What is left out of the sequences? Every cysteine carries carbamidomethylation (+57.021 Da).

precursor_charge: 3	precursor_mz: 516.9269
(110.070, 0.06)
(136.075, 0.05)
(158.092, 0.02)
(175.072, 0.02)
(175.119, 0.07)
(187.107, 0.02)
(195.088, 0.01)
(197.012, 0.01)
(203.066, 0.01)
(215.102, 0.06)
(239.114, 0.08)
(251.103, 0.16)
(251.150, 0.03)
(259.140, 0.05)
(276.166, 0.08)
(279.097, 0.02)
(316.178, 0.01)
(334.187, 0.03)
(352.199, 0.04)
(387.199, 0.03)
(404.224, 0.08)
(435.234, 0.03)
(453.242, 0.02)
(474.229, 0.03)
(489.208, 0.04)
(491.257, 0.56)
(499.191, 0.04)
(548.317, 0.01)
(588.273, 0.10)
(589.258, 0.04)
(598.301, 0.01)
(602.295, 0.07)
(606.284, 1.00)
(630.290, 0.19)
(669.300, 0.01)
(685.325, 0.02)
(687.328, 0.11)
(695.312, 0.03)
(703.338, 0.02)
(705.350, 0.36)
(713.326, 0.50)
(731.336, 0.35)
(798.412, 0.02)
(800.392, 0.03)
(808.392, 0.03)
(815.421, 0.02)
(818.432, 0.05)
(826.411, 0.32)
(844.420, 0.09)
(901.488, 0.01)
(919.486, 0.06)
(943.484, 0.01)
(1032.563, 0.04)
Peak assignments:
ion	m/z
imm(H)	110.070
imm(Y)	136.075
y1-NH3	158.092
internal-DS-CO	175.072
y1	175.119
internal-VD-CO	187.107
internal-DS	203.066
internal-VD	215.102
internal-TH	239.114
a2	251.103
internal-HL	251.150
y2-NH3	259.140
y2	276.166
b2	279.097
internal-THL-H2O	334.187
internal-THL	352.199
y3-NH3	387.199
y3	404.224
internal-THLT	453.242
y4-NH3	474.229
y4	491.257
b4-H2O	499.191
y5-H2O	588.273
y5-NH3	589.258
a5	602.295
y5	606.284
b5	630.290
a6	703.338
y6	705.350
b6-H2O	713.326
b6	731.336
y7	818.432
b7-H2O	826.411
b7	844.420
y8	919.486
b8	943.484
y9	1032.563
Rank 1: DYTHLTIVDSQTR [very strong]
Modifications: none
Elemental formula: C66H105N19O24
Calculated monoisotopic mass: 1547.7580 Da
Intensity explained: 92%
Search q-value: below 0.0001
Taxon: Sordaria macrospora
Neutral mass: 1547.759 Da
Order not shown by the fragments: D1-Y2, T3-H4

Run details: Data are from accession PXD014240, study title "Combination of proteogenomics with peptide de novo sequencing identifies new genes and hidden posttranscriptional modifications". Taxonomy: Sordaria macrospora. The sample: strain: R19027 (wild type); genotype: wild type; genome: PRJNA391581; material: mycelium; time: 7 days; medium: BMM liquid medium; method: trypsin digestion, pH 8. Enzyme: trypsin.